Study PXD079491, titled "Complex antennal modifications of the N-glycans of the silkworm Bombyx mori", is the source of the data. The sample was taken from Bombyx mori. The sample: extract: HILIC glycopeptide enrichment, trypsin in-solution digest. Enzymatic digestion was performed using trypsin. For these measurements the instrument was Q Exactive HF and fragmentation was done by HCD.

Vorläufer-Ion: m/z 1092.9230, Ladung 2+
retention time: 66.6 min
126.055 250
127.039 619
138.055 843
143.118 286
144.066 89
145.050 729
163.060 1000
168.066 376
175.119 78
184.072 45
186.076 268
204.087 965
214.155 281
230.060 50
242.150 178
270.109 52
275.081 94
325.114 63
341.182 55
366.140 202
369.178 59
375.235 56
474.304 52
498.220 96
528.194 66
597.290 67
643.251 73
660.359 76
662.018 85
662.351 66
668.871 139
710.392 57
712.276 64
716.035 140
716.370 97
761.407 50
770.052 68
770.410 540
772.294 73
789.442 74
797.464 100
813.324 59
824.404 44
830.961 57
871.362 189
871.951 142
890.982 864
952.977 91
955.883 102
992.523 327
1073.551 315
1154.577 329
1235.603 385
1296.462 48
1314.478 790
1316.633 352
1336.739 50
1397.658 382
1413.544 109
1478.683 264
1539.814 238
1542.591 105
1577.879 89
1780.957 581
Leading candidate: C[+57.0215]NPDGVEVPC[+57.0215]DETGTC[+57.0215]SC[+57.0215]K
Reliability: very likely
Elemental formula: C83H133N25O36S4
Theoretical neutral mass: 2183.8228 Da
Error: +4.0 ppm
Share of listed intensity explained: 12%
Backbone bonds with an ion: 6 of 18
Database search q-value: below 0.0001
Stretches of unproven order: C1-N2, P3-V6, P9-E12, G14-K19
Peak identities:
712.276,y6
813.324,y7
1314.478,y11
1413.544,y12
1542.591,y13
955.883,y17++
275.081,b2
643.251,b6
772.294,b7
871.362,b8
1296.462,y11-H2O